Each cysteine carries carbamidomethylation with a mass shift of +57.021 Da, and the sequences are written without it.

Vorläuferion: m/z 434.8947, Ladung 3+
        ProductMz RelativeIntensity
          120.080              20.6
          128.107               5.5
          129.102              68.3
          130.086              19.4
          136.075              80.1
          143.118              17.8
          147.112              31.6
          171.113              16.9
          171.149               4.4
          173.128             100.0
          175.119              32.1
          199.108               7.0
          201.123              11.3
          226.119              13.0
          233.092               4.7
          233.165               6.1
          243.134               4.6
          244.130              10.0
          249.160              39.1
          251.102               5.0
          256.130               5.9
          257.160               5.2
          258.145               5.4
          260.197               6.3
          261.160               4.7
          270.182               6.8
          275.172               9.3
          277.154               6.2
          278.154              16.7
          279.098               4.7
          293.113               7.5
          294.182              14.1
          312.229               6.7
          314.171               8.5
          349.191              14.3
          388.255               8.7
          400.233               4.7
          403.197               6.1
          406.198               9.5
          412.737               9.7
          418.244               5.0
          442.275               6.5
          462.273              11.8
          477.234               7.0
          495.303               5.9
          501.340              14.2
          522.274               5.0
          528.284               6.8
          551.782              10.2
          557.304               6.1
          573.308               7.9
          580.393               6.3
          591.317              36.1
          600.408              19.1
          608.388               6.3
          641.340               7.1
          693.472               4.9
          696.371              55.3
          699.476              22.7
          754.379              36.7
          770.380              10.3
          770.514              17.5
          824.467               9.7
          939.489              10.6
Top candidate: TVYDKPASFFK
Match confidence: 99%
PTMs: none | Formula: C63H91N13O17 | Calculated monoisotopic mass: 1301.6656 Da | Precursor mass error: -2.5 ppm | Matched intensity: 47% | Bond coverage: 7 of 10 | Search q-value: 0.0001 | Neutral mass: 1301.662 Da | Termini: one end was not made by the enzyme
Ions assigned: 173.13 a2 | 136.08 imm(Y) | 129.10 y1-H2O | 696.37 y6 | 147.11 y1 | 120.08 imm(F) | 130.09 y1-NH3 | 294.18 y2 | 201.12 b2 | 939.49 y8 | 551.78 y9²⁺ | 412.74 y7²⁺ | 824.47 y7 | 528.28 y4 | 277.15 y2-NH3 | 403.20 int(PASF) | 256.13 y4-NH3²⁺

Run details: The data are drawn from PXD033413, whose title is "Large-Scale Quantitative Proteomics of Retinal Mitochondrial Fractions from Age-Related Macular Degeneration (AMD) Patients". The sample originates from Homo sapiens. Sample details: material: retinal pigment epithelium, organelle-enriched fraction; clinical group: early AMD (Minnesota Grading System stage 2). For digestion, trypsin was used. The measurements were made on Orbitrap Fusion Lumos.